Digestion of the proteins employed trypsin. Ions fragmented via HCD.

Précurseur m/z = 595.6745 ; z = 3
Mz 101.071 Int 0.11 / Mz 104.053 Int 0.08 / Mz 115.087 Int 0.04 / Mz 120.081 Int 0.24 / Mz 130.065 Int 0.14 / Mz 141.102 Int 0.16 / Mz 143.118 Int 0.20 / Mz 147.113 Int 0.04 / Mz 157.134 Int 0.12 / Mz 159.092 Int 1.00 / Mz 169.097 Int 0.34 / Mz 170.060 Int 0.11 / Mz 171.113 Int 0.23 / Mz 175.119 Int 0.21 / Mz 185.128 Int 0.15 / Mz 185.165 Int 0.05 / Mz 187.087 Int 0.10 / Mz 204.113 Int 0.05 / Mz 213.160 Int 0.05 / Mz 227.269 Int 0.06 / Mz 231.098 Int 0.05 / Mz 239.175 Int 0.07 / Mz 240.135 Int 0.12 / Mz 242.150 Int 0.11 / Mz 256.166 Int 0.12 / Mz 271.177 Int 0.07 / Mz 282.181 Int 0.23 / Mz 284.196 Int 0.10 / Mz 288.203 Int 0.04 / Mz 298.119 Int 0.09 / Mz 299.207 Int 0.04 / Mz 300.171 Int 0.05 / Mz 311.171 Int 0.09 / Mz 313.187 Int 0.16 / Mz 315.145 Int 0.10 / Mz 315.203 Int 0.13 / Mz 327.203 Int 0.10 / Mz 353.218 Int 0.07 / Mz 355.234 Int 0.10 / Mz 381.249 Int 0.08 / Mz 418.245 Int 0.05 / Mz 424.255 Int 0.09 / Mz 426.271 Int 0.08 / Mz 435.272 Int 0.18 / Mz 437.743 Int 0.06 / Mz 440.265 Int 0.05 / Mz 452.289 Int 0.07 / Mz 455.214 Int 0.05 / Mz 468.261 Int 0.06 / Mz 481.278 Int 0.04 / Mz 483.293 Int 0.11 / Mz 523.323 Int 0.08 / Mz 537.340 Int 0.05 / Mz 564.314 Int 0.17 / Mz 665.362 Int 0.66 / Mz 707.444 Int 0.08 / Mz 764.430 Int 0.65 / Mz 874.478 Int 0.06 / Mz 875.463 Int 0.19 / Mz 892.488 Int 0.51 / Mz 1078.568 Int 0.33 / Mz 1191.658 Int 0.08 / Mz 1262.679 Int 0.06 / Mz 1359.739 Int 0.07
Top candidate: VAIAAPALWQVTEFLR (prob. 0.99)
Modifications: none; Calculated monoisotopic mass: 1783.9985 Da; Share of listed intensity explained: 80%; Backbone bonds with an ion: 14 of 15; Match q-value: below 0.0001; Order not shown by the fragments: V1-A2
What each peak is: {"imm Q": 101.071, "imm F": 120.081, "internal-AP-CO": 141.102, "a2": 143.118, "internal-AI-CO": 157.134, "imm W": 159.092, "internal-AP": 169.097, "b2": 171.113, "y1": 175.119, "internal-AI": 185.128, "internal-TE": 231.098, "internal-AAP": 240.135, "internal-AIA": 256.166, "y2-NH3": 271.177, "internal-PAL": 282.181, "b3": 284.196, "y2": 288.203, "internal-LW": 300.171, "internal-AAPA": 311.171, "internal-WQ": 315.145, "internal-AIAA": 327.203, "internal-IAAP": 353.218, "b4": 355.234, "y3-NH3": 418.245, "b5": 426.271, "y3": 435.272, "y7-H2O++": 437.743, "internal-PALW": 468.261, "b6": 523.323, "y4": 564.314, "y5": 665.362, "b8": 707.444, "y6": 764.430, "y7-H2O": 874.478, "y7-NH3": 875.463, "y7": 892.488, "y8": 1078.568, "y9": 1191.658, "y10": 1262.679, "y11": 1359.739}